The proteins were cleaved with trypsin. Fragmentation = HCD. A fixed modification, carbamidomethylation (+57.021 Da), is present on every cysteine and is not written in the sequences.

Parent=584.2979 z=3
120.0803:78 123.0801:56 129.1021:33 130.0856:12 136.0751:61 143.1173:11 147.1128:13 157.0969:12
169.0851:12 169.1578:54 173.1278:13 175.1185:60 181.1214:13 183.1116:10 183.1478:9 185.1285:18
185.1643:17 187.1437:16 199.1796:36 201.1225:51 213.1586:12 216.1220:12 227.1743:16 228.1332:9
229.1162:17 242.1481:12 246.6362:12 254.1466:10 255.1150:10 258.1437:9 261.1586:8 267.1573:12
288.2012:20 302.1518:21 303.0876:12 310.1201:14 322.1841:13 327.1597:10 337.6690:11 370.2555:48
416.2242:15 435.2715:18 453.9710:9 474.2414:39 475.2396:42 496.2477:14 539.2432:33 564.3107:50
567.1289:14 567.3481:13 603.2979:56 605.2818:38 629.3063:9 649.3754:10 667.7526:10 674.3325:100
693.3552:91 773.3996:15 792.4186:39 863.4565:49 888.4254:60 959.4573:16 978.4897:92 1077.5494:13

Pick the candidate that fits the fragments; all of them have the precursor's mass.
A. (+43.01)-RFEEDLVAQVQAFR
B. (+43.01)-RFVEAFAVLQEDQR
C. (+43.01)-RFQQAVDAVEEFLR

(+43.01)-RFQQAVDAVEEFLR (C). Count the b and y ions that match: 2 for A, 1 for B and 17 for C.

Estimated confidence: 99%
Fragment assignments:
| m/z | ion |
|---|---|
| 674.3325 | b5 |
| 978.4897 | y8 |
| 693.3552 | y5 |
| 120.0803 | imm. F |
| 888.4254 | b7 |
| 175.1185 | y1 |
| 603.2979 | b4 |
| 564.3107 | y4 |
| 863.4565 | y7 |
| 475.2396 | b3 |
| 792.4186 | y6 |
| 302.1518 | b4²⁺ |
| 288.2012 | y2 |
| 435.2715 | y3 |
| 229.1162 | b3-H2O²⁺ |
| 959.4573 | b8 |
| 773.3996 | b6 |
| 1077.5494 | y9 |
| 337.6690 | b5²⁺ |
| 261.1586 | int(FL) |